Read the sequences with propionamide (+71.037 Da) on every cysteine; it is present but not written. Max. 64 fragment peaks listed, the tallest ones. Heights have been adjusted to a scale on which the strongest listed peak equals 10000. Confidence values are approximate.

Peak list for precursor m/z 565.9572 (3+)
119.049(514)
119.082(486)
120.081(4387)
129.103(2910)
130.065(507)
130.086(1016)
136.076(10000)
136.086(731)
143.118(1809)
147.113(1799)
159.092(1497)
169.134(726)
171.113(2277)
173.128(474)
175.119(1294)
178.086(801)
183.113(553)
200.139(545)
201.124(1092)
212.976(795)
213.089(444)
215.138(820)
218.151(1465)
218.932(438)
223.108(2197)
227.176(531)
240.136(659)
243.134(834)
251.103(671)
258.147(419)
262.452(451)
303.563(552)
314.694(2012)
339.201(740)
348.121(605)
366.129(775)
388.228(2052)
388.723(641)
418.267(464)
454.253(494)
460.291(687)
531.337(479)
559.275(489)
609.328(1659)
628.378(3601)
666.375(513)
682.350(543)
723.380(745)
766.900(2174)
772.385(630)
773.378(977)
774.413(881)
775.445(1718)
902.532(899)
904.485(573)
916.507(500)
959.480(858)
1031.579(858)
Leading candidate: YSDLWEKDQLSIAK (confidence 99%)
Modified residues: none; Precursor mass error: -1.0 ppm; Matched intensity: 45%; Protein: Inositol polyphosphate 5-phosphatase K (INPP5K, A0AAF6DM76); Observed mass: 1694.850 Da
Identified fragments: 129.10 [y1-H2O]; 130.09 [y1-NH3]; 136.08 [imm. Y]; 147.11 [y1]; 159.09 [imm. W]; 200.14 [y2-H2O]; 201.12 [y2-NH3]; 218.15 [y2]; 223.11 [a2]; 251.10 [b2]; 348.12 [b3-H2O]; 366.13 [b3]; 418.27 [y4]; 609.33 [y10++]; 723.38 [y12++]; 766.90 [y13++]; 902.53 [y8]; 1031.58 [y9]

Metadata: Sample source (organism): Bos taurus. Conditions of this sample: strain: German Holstein; material: kidney cortex and medulla; medium: total mixed ration, 15% crude protein. The digest was prepared with trypsin. Run on Q Exactive HF.